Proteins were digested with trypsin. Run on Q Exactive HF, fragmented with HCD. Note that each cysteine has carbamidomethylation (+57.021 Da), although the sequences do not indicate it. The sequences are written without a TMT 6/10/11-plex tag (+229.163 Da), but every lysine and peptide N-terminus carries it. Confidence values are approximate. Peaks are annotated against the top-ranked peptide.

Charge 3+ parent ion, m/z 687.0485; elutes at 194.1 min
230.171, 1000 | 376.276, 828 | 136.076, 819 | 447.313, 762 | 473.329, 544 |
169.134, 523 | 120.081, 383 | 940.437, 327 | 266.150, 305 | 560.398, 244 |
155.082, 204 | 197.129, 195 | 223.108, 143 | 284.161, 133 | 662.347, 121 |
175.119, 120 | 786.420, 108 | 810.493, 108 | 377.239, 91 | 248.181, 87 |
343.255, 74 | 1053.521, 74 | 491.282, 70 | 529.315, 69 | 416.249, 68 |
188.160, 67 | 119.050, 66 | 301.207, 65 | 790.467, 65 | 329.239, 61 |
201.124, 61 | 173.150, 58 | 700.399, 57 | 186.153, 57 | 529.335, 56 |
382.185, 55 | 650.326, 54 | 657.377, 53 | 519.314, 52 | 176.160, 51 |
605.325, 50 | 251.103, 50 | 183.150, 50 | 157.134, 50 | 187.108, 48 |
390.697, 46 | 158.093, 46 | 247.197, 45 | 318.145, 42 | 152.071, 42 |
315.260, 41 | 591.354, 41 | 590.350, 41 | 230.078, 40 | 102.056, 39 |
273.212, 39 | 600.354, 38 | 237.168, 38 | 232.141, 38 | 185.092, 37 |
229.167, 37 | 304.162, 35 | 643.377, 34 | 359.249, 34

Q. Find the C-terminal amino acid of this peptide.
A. Residue: lysine (K).

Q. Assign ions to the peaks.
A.
376.28: y1
447.31: y2
560.40: y3
810.49: y5
377.24: b1
491.28: b2
605.33: b3
662.35: b4
940.44: b6
1053.52: b7
359.25: y1-17
169.13: int. PV-28
187.11: int. VS
197.13: int. PV
223.11: int. SY-28
251.10: int. SY
266.15: int. PVS-18
284.16: int. PVS
120.08: F immonium
136.08: Y immonium
230.17: whole tag

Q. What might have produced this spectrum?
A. FNNGYDIPVSYLAK
Confidence: 0.99